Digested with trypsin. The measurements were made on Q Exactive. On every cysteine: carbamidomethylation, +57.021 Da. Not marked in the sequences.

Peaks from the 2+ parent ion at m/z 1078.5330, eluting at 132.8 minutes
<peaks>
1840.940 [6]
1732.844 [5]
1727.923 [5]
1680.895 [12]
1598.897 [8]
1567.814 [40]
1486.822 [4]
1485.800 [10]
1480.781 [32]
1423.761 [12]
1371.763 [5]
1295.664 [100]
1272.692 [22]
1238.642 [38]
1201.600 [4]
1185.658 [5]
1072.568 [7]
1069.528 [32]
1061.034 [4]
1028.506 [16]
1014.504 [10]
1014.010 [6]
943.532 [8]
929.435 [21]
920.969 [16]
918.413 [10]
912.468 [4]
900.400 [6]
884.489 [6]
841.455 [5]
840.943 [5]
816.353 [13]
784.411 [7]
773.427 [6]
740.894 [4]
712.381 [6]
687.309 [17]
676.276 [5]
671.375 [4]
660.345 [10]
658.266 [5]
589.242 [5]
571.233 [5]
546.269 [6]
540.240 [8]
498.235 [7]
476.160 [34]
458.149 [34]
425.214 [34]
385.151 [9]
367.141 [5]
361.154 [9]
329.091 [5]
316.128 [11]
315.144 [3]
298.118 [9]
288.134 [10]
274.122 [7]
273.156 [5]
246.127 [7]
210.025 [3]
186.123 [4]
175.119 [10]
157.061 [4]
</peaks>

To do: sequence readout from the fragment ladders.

The precursor has m/z 1078.5330 and charge 2+, which gives a neutral mass of 2155.051 Da.

The y ladder begins at 19.018 (water plus a proton) and is read from the C-terminus:
y1 175.119: +156.101 = R
y3 425.214: +250.095 = perhaps S + Y (order unknown)
y4 540.240: +115.026 = D
y5 687.309: +147.069 = F
y6 816.353: +129.044 = E
y7 929.435: +113.082 = L/I
y8 1028.506: +99.071 = V
y10 1238.642: +210.136 = perhaps L/I + P (order unknown)
y11 1295.664: +57.022 = G
y12 1423.761: +128.097 = K
y13 1480.781: +57.020 = G
y14 1567.814: +87.033 = S
y15 1680.895: +113.081 = L/I
y16 1840.940: +160.045 = C(+57.02)
Between the last y ion and the whole peptide (MH+): 315.12 = perhaps E + W (order unknown)

Reading from the N-terminal end, the b series starts at a proton (1.007):
b2 316.128: +315.121 = perhaps E + W (order unknown)
b3 476.160: +160.032 = C(+57.02)
b4 589.242: +113.082 = L/I
b5 676.276: +87.034 = S
b? 918.413: +242.137 = perhaps E + L/I, or K + N (order unknown)

Reading, N- to C-terminus: (315.121 Da)CLSGKG(210.136 Da)VLEFD(250.095 Da)R (unresolved stretches are given as masses). L = Leu or Ile.

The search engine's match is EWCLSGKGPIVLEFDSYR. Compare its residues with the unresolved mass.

315.121: EW, 315.122 by calculation
210.136: PI, 210.137 by calculation
250.095: SY, 250.095 by calculation
Total: 2155.041 Da calculated, 2155.051 Da from the precursor.

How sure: 99%
Identified fragments: 175.119 (y1) | 186.123 (int(GK)) | 246.127 (int(CL-CO)) | 273.156 (int(SGK)) | 274.122 (int(CL)) | 288.134 (a2) | 298.118 (b2-H2O) | 316.128 (b2) | 361.154 (int(CLS)) | 425.214 (y3) | 458.149 (b3-H2O) | 476.160 (b3) | 540.240 (y4) | 571.233 (b4-H2O) | 589.242 (b4) | 658.266 (b5-H2O) | 676.276 (b5) | 687.309 (y5) | 712.381 (y12++) | 740.894 (y13++) | 784.411 (y14++) | 816.353 (y6) | 900.400 (b8-H2O) | 918.413 (b8) | 920.969 (y16++) | 929.435 (y7) | 1014.010 (y17++) | 1014.504 (y17++ isotope) | 1028.506 (y8) | 1069.528 (precursor-H2O++) | 1238.642 (y10) | 1295.664 (y11) | 1423.761 (y12) | 1480.781 (y13) | 1567.814 (y14) | 1680.895 (y15) | 1840.940 (y16)
Looks chimeric with: KTAQELNVSLEGIIGTGGGVGR/2 at m/z 1078.59, with 660.345 (y8) | 671.375 (b6) | 773.427 (y9) | 884.489 (b8) | 943.532 (y11) | 1072.568 (y12) | 1185.658 (y13) | 1272.692 (y14) | 1371.763 (y15) | 1485.800 (y16) | 1598.897 (y17) | 1727.923 (y18)